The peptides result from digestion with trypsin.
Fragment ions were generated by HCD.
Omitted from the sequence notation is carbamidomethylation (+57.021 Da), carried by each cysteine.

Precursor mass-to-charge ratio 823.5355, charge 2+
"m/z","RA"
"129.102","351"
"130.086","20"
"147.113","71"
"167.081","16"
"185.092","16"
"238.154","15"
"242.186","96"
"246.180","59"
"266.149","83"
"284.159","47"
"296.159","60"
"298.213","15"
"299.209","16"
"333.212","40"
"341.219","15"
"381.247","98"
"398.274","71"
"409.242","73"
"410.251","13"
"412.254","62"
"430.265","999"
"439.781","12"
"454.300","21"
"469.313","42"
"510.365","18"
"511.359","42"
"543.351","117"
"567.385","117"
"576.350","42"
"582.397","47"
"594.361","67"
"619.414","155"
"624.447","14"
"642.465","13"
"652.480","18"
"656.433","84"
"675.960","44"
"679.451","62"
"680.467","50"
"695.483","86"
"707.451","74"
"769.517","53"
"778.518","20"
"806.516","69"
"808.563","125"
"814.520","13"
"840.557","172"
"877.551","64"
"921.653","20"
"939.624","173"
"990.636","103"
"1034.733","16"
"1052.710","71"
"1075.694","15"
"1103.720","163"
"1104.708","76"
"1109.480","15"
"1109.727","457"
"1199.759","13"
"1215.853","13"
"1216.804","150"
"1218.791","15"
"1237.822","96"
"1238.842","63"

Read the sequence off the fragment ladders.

The neutral mass is 1645.056 Da for the 2+ precursor at m/z 823.5355.

y ladder as read from the C-terminus, with water plus a proton (19.018) as the base:
y1 147.113: +128.095 = K
y2 246.180: +99.067 = V
y3 333.212: +87.032 = S
y4 430.265: +97.053 = P
y5 543.351: +113.086 = L/I
y6 656.433: +113.082 = L/I
y7 769.517: +113.084 = L/I
y8 840.557: +71.040 = A
y9 939.624: +99.067 = V
y10 1052.710: +113.086 = L/I
y11 1109.727: +57.017 = G
y12 1237.822: +128.095 = K
From: last y ion; to: whole peptide (MH+); difference: 408.24 = an unassigned stretch

b ladder, starting at 1.007 for a proton, read from the N-terminus:
b ion 296.159: +295.152 = an unassigned stretch
b ion 409.242: +113.083 = L/I
b ion 594.361: +185.119 = possibly G + K
b ion 707.451: +113.090 = L/I
b ion 806.516: +99.065 = V
b ion 877.551: +71.035 = A
b ion 990.636: +113.085 = L/I
b ion 1103.720: +113.084 = L/I
b ion 1216.804: +113.084 = L/I

Together the steps give {295.152}LKGLVALLLPSVK, with each open stretch written as its mass. L stands for leucine or isoleucine, which have the same mass.

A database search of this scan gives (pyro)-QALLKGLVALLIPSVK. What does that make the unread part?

(pyro)-QAL weighs 295.153, for the gap of 295.152.
The whole peptide comes to 1645.054 Da, against 1645.056 measured.

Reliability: 0.99
Assignments: 129.102 is y1-H2O, 130.086 is y1-NH3, 147.113 is y1, 167.081 is int(PS-H2O), 185.092 is int(PS), 242.186 is int(LK), 246.180 is y2, 266.149 is int(PSV-H2O), 284.159 is int(PSV), 296.159 is b3, 298.213 is int(ALL), 299.209 is int(LKG), 333.212 is y3, 341.219 is int(GLVA), 381.247 is a4, 398.274 is int(KGLV), 409.242 is b4, 412.254 is y4-H2O, 430.265 is y4, 543.351 is y5, 576.350 is b6-H2O, 594.361 is b6, 619.414 is y12^2, 656.433 is y6, 675.960 is y13^2, 679.451 is a7, 707.451 is b7, 769.517 is y7, 778.518 is a8, 806.516 is b8, 814.520 is precursor-H2O^2, 840.557 is y8, 877.551 is b9, 939.624 is y9, 990.636 is b10, 1052.710 is y10, 1103.720 is b11, 1109.727 is y11, 1216.804 is b12, 1237.822 is y12